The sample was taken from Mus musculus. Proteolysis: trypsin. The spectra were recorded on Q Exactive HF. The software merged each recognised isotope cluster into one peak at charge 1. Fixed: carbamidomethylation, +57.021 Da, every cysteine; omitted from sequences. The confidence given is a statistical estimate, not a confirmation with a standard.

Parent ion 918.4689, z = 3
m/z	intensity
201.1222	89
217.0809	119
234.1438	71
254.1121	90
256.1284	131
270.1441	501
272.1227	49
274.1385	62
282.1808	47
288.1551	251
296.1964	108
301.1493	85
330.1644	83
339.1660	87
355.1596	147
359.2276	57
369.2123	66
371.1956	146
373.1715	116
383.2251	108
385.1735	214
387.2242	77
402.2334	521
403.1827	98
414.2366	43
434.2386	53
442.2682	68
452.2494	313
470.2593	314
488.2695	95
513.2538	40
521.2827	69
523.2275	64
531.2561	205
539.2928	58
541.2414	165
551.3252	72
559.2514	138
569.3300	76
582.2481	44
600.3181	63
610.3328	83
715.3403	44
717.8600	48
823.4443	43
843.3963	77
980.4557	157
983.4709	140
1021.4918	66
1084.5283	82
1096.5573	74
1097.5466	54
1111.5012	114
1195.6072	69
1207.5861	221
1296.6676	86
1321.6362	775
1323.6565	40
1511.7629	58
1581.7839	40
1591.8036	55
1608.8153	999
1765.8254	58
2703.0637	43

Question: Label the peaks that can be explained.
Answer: 234.1438 = y2; 402.2334 = y4; 539.2928 = y5; 610.3328 = y6; 823.4443 = y8; 983.4709 = y9; 1096.5573 = y10; 1296.6676 = y12; 1511.7629 = y14; 1608.8153 = y15; 288.1551 = b3; 387.2242 = b4; 488.2695 = b5; 521.2827 = y5-H2O; 1591.8036 = y15-NH3; 270.1441 = b3-H2O; 369.2123 = b4-H2O; 470.2593 = b5-H2O; 569.3300 = b6-H2O; 359.2276 = a4; 201.1222 = int(SL); 254.1121 = int(PSS-H2O); 256.1284 = int(PAS); 272.1227 = int(PSS); 373.1715 = int(PSST); 442.2682 = int(QTVI); 559.2514 = int(PSSTW)

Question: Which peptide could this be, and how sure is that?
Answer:
1. SSLVTVPSSTWPSQTVICNVAHPASK | firm, 98%

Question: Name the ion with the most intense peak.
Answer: The m/z 1608.8153 peak is y15, meaning the last 15 residues (PSQTVICNVAHPASK), charge 1+.

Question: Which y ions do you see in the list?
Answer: y2, y4, y5, y6, y8, y9, y10, y12, y14 and y15.

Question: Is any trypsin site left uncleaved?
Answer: None were missed.

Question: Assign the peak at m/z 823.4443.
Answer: The m/z 823.4443 peak is y8, meaning the last 8 residues (NVAHPASK), charge 1+.